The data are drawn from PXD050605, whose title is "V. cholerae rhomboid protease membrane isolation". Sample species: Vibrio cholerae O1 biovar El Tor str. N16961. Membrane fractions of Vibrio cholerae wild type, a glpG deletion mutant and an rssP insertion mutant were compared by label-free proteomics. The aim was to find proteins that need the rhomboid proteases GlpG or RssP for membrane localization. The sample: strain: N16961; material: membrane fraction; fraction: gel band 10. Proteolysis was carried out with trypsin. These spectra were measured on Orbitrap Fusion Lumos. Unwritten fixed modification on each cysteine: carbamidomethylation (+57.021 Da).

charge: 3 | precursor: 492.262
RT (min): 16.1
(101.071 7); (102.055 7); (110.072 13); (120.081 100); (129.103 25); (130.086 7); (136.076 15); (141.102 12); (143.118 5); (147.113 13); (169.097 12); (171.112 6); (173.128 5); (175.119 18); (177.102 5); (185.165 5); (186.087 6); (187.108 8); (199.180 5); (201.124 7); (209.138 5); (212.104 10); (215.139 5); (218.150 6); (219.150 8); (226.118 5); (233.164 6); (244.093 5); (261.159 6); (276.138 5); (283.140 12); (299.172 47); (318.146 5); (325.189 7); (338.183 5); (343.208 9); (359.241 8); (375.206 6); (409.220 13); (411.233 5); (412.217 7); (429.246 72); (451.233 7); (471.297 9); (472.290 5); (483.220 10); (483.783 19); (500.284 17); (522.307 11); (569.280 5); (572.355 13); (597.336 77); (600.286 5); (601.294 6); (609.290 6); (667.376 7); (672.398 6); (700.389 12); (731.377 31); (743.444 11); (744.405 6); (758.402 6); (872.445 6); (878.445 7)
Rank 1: M(+15.99)KVIEGGFPAPNAK, 99%
Calculated mass: 1473.7650 Da
Intensity explained: 63%
Backbone bonds with an ion: 8 of 13
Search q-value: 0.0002
From protein: 6,7-dimethyl-8-ribityllumazine synthase (ribH, Q9KPU4)
Organism: Vibrio cholerae
Measured neutral mass: 1473.764 Da
Order taken from the database: M1-K2, I4-G7, P11-N12
What each peak is: y1 (147.11); y2 (218.15); y4 (429.25); y5 (500.28); y6 (597.34); y6++ (299.17); y7 (744.41); b2 (276.14); b3 (375.21); b7 (731.38); b8 (878.45); y1-H2O (129.10); y1-NH3 (130.09); y2-NH3 (201.12); y4-H2O (411.23); y4-NH3 (412.22); b7-CH4SO (667.38); internal-PA-CO (141.10); internal-PA (169.10); internal-NA (186.09); internal-PN (212.10); internal-EGG (244.09); internal-APN (283.14); internal-PAPNA (451.23); immonium E (102.06); immonium F (120.08)